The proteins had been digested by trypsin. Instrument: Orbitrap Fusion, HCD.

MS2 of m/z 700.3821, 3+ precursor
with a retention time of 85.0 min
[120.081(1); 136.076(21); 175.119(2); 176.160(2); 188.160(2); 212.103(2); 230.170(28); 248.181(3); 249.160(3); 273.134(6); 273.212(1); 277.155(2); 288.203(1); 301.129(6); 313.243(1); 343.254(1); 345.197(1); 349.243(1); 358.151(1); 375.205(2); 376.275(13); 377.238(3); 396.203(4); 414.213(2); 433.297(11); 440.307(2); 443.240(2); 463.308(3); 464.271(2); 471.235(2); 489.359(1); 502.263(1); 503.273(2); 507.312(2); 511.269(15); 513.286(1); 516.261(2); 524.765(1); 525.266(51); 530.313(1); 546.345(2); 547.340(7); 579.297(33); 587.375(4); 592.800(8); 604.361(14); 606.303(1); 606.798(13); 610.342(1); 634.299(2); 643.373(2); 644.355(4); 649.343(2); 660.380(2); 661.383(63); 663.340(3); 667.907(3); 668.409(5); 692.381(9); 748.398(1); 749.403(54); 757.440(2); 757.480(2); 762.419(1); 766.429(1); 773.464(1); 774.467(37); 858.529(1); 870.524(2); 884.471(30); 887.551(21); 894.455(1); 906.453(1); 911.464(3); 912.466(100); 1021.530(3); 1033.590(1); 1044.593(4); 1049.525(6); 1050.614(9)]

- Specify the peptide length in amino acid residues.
  15 residues long.

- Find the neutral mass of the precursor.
  First m/z − 1.00728, then × 3: 2098.124 Da.

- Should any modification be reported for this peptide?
  Yes, list a TMT 6/10/11-plex tag on the N-terminus and a TMT 6/10/11-plex tag on K15.

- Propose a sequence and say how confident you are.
  [TMT6plex]-FSDIGYHYLIGGNGK[TMT6plex]
Estimated confidence: 99%

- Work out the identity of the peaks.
  376.275 is y1 +K[TMT6plex]; 433.297 is y2 +G; 547.340 is y3 +N; 604.361 is y4 +G; 661.383 is y5 +G; 774.467 is y6 +I; 887.551 is y7 +L; 1050.614 is y8 +Y; 377.238 is b1 +[TMT6plex]-F; 464.271 is b2 +S; 579.297 is b3 +D; 692.381 is b4 +I; 749.403 is b5 +G; 912.466 is b6 +Y; 1049.525 is b7 +H; 525.266 is b7²⁺; 606.798 is b8²⁺ +Y; 663.340 is b9²⁺ +L; 748.398 is b11²⁺ +IG; 530.313 is y3-NH3; 644.355 is y5-NH3; 757.440 is y6-NH3; 870.524 is y7-NH3; 1033.590 is y8-NH3; 894.455 is b6-H2O; 516.261 is b7-H2O²⁺; 349.243 is a1; 884.471 is a6; 1021.530 is a7; 249.160 is internal YL-CO; 273.134 is internal YH-CO; 277.155 is internal YL; 301.129 is internal YH; 358.151 is internal GYH; 414.213 is internal HYL; 471.235 is internal IGYH; 120.081 is Imm-F; 136.076 is Imm-Y; 230.170 is tag ion

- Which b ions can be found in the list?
  b1, b2, b3, b4, b5, b6, b7, b8, b9 and b11.

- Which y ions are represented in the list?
  y1, y2, y3, y4, y5, y6, y7 and y8.

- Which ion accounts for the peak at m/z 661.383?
  The peak at m/z 661.383 is the ion y5, which here means the last 5 residues (GGNGK), charge 1+.

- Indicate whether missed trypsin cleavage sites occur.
  Zero missed sites.